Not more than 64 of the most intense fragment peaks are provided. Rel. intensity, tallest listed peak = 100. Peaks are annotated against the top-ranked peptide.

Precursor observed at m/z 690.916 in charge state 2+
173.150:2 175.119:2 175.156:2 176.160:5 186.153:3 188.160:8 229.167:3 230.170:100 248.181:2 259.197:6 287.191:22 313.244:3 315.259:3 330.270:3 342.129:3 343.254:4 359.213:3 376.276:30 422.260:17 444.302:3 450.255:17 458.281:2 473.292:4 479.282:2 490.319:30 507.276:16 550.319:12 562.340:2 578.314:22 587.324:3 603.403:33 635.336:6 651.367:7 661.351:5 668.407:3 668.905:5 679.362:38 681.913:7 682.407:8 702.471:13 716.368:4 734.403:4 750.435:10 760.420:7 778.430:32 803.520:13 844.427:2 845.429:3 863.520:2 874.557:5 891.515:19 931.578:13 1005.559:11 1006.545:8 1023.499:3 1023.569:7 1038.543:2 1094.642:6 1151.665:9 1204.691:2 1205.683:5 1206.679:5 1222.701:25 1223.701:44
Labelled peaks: 376.28 [y1 +K(tmt)]; 490.32 [y2 +N]; 603.40 [y3 +L]; 702.47 [y4 +V]; 803.52 [y5 +T]; 874.56 [y6 +A]; 931.58 [y7 +G]; 1094.64 [y8 +Y]; 287.19 [b1 +(tmt)-G]; 450.26 [b2 +Y]; 507.28 [b3 +G]; 578.31 [b4 +A]; 679.36 [b5 +T]; 778.43 [b6 +V]; 891.52 [b7 +L]; 1005.56 [b8 +N]; 473.29 [y2-NH3]; 661.35 [b5-H2O]; 760.42 [b6-H2O]; 259.20 [a1]; 422.26 [a2]; 479.28 [a3]; 550.32 [a4]; 651.37 [a5]; 750.44 [a6]; 863.52 [a7]; 681.91 [precursor-H2O 2+]; 682.41 [precursor-NH3 2+]; 230.17 [intact tag]
Plausible peptides:
1. (tmt)-GYGATVLNK(tmt) | 0.99
Theoretical neutral mass: 1379.8178 Da
Matched intensity: 73%
Bond coverage: 8 of 8
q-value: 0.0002
From protein: NAD(P)H oxidoreductase RTN4IP1, mitochondrial (Rtn4ip1, Q8IPZ3)
Species: Drosophila melanogaster
Measured neutral mass: 1379.817 Da
Stretches of unproven order: none

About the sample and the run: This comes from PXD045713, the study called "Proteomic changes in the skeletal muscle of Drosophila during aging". The biological source of the sample is Drosophila melanogaster. Conditions of this sample: run type: fraction series; strain: w1118; material: thorax (skeletal muscle), male; mixed conditions: age 1 week and 8 weeks; fraction: 1. The sample was digested using trypsin. Spectra were recorded on Orbitrap Fusion using HCD fragmentation.